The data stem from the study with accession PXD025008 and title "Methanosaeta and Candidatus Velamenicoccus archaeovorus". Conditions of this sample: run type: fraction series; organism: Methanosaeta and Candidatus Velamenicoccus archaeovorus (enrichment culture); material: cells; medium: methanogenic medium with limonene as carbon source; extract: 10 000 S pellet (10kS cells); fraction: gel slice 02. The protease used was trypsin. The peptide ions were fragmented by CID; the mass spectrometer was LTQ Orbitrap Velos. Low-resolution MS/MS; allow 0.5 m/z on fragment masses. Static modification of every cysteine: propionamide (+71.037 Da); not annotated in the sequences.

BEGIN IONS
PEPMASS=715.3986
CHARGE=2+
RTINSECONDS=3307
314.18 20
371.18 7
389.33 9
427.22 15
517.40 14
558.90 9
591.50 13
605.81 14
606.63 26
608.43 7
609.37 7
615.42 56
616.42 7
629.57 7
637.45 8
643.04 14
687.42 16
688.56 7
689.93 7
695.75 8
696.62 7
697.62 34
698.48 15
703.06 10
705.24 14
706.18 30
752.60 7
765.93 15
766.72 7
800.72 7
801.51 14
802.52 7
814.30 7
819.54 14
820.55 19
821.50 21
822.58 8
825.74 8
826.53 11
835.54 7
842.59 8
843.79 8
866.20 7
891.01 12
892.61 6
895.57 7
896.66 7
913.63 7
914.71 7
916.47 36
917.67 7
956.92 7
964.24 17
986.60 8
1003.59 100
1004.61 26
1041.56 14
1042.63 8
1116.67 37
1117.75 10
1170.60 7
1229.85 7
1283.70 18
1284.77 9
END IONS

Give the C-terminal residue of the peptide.
Residue: lysine (K).

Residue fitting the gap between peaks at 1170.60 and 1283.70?
Subtraction gives 113.10, which matches the residue mass of leucine or isoleucine (L/I) (113.08).

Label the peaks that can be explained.
389.33,y3
517.40,y4
687.42,y6
801.51,y7
916.47,y8
1003.59,y9
1116.67,y10
558.90,y10²⁺
615.42,y11²⁺
314.18,b3
427.22,b4
913.63,b9
1041.56,b10
1170.60,b11
1283.70,b12
371.18,y3-H2O
895.57,b9-H2O
706.18,prec-H2O²⁺
688.56,y6 iso1
802.52,y7 iso1
1004.61,y9 iso1
1042.63,b10 iso1
1117.75,y10 iso1
1284.77,b12 iso1

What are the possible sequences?
SLLLSDNGLQELK
Estimated probability: 0.99
Alternatives: none

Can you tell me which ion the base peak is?
The ion y9 accounts for m/z 1003.59: the last 9 residues (SDNGLQELK), charge 1+.

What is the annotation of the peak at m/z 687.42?
The ion at m/z 687.42 is y6, corresponding to the last 6 residues (GLQELK), charge 1+.

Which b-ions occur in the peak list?
b3, b4, b9, b10, b11 and b12.